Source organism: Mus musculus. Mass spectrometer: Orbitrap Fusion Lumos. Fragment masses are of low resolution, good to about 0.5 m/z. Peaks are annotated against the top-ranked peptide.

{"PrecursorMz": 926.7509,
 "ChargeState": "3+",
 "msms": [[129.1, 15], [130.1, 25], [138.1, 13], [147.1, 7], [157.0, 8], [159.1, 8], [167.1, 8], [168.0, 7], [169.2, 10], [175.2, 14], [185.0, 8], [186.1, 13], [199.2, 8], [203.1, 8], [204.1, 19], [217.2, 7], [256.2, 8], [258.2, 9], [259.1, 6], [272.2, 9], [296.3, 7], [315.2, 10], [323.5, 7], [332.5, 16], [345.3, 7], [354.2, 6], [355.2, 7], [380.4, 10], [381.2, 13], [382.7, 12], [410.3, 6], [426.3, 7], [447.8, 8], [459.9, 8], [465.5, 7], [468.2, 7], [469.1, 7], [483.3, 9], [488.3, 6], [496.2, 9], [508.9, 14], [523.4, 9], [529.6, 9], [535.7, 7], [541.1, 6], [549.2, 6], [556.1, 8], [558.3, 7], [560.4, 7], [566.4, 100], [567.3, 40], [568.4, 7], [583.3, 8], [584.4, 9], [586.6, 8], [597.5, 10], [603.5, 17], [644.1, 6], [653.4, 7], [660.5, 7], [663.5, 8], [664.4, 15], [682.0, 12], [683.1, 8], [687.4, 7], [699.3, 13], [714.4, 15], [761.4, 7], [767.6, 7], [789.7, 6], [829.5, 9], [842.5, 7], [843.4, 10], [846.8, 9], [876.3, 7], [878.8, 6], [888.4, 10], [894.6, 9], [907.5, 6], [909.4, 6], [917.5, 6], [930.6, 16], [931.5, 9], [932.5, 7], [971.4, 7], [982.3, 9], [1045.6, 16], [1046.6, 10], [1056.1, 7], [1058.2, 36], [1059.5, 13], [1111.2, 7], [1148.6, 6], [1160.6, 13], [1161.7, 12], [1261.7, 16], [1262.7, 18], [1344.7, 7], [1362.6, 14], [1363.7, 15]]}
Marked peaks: y1 +K 147.1, y2 +G 204.1, y3²⁺ +E 167.1, y5 +PQ 558.3, y6 +R 714.4, y7 +E 843.4, y8 +S 930.6, y9 +D 1045.6, y10 +D 1160.6, y11 +T 1261.7, y12 +T 1362.6, y12²⁺ 682.0, y19²⁺ 1058.2, b2 +AP 169.2, b4 +TR 426.3, b5 +G 483.3, b6 +T(+79.97) 664.4, b7 +P 761.4, y1-H2O 129.1, y1-NH3 130.1, y3-H2O 315.2, b7-H3PO4 663.5, b7-H3PO4²⁺ 332.5, b12-H3PO4²⁺ 603.5, b17-H3PO4²⁺ 876.3, b6-H3PO4 or b10²⁺ 566.4, precursor-H3PO4³⁺ 894.6, W immonium 159.1, y8 13C 931.5, y9 13C 1046.6
Top hit: APTRGT(+79.97)PPWSDGLTTDDSERPQEGK (prob. 0.50); or APTRGTPPWS(+79.97)DGLTTDDSERPQEGK (prob. 0.35); or APT(+79.97)RGTPPWSDGLTTDDSERPQEGK (prob. 0.10)
These differ only in where the modification sits.